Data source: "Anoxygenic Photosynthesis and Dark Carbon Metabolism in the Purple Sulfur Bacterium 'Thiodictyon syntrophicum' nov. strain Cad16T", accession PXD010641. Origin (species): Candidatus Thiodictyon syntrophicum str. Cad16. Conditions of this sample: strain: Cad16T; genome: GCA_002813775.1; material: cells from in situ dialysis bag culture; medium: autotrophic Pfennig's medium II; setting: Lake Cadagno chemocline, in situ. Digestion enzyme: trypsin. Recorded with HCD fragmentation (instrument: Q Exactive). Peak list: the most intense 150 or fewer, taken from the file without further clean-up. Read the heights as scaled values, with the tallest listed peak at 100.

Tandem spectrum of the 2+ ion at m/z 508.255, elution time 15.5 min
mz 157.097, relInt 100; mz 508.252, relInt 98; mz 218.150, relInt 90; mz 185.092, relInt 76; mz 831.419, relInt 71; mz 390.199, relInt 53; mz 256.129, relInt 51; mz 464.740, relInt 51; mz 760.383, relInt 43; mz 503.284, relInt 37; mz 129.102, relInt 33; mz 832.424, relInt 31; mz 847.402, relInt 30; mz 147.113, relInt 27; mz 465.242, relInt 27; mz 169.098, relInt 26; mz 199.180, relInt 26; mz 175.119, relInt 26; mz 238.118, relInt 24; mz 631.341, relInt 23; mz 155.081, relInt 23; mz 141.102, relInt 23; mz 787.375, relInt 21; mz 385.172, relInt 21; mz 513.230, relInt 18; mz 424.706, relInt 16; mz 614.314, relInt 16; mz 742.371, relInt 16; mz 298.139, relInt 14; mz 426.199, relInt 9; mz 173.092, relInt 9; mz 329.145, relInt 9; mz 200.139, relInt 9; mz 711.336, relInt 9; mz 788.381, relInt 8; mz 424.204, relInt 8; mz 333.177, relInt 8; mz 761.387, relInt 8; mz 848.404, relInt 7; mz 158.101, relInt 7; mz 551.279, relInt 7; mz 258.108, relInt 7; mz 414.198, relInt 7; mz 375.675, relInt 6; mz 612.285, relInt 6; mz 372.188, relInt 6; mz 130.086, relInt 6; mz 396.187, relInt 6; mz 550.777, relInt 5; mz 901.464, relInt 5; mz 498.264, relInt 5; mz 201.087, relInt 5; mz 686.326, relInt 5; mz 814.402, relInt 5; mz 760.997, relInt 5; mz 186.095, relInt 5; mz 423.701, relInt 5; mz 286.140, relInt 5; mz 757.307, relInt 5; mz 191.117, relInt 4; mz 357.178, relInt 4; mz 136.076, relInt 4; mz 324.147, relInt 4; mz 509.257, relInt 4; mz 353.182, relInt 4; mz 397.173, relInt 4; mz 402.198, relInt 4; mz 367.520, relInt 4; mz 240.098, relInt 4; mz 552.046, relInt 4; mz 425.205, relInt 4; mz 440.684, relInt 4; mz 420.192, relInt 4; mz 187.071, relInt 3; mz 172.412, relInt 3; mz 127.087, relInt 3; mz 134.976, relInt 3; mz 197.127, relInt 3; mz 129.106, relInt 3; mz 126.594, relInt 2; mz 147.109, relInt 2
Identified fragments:
147.113 y1 +K
218.150 y2 +A
333.177 y3 +D
390.199 y4 +G
503.284 y5 +I
631.341 y6 +Q
760.383 y7 +E
831.419 y8 +A
464.740 y9²⁺ +P
185.092 b2 +SP
256.129 b3 +A
385.172 b4 +E
513.230 b5 +Q
129.102 y1-H2O
130.086 y1-NH3
200.139 y2-H2O
372.188 y4-H2O
614.314 y6-NH3
742.371 y7-H2O
814.402 y8-NH3
238.118 b3-H2O
157.097 a2
357.178 a4
508.252 p²⁺
141.102 int(PA-CO)
169.098 int(PA)
173.092 int(AE-CO)
187.071 int(DA)
201.087 int(AE)
240.098 int(EQ-H2O)
258.108 int(EQ)
286.140 int(IGD)
298.139 int(PAE)
329.145 int(AEQ)
414.198 int(QIGD)
426.199 int(PAEQ)
158.101 a2 13C
186.095 b2 13C
465.242 y9²⁺ 13C
761.387 y7 13C
832.424 y8 13C
Putative peptide: SPAEQIGDAK
Reliability: 99%
PTMs: none
Chemical formula: C42H70N12O17
Theoretical neutral mass: 1014.4982 Da
Intensity explained: 78%
Cleavages seen: 9 of 9
From protein: Cardiolipin synthase N-terminal domain-containing protein (THSYN_18220, A0A2K8UAS0)
Protein positions: 94-103
Taxon: Candidatus Thiodictyon
Neutral mass: 1014.495 Da
Order not fixed by the main ion series: none